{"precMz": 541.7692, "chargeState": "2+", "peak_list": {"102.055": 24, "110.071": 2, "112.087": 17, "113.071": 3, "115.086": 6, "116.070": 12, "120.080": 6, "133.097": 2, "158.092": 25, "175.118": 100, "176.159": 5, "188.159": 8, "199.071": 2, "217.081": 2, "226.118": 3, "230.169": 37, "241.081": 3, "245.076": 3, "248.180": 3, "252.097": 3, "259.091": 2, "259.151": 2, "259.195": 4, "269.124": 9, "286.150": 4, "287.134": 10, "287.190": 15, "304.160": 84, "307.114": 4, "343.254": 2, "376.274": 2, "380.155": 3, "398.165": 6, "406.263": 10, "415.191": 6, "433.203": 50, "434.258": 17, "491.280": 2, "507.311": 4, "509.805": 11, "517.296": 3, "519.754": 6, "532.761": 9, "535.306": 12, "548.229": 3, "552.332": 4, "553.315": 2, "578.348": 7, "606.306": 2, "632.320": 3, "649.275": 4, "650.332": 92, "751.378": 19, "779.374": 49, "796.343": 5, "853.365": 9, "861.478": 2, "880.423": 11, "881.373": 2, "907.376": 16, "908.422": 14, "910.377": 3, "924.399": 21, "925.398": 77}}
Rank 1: (tmt)-GFTDEER
Estimated confidence: firm
Runners-up: none in contention
Modifications: a TMT 6/10/11-plex tag on the N-terminus | Molecular formula: C43[13C]4H72N11[15N]O17 | Intensity explained: 73% | Bonds covered: 6 of 6 | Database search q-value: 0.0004 | Observed mass: 1081.524 Da
Assignments:
  102.055 imm E
  112.087 imm R-NH3
  120.080 imm F
  158.092 y1-NH3
  175.118 y1
  199.071 int TD-H2O
  217.081 int TD
  230.169 intact tag
  241.081 int EE-H2O
  245.076 int DE
  259.091 int EE
  259.195 a1
  286.150 y2-H2O
  287.134 y2-NH3
  287.190 b1
  304.160 y2
  406.263 a2
  415.191 y3-H2O
  433.203 y3
  434.258 b2
  507.311 a3
  517.296 b3-H2O
  532.761 prec-H2O^2+
  535.306 b3
  548.229 y4
  632.320 b4-H2O
  649.275 y5
  650.332 b4
  751.378 a5
  779.374 b5
  796.343 y6
  880.423 a6
  908.422 b6

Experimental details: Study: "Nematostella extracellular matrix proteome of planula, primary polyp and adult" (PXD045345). The analysed material came from Nematostella vectensis. Experimental condition: material: decellularized mesoglea (extracellular matrix). Protease: trypsin. Spectra were acquired on Q Exactive.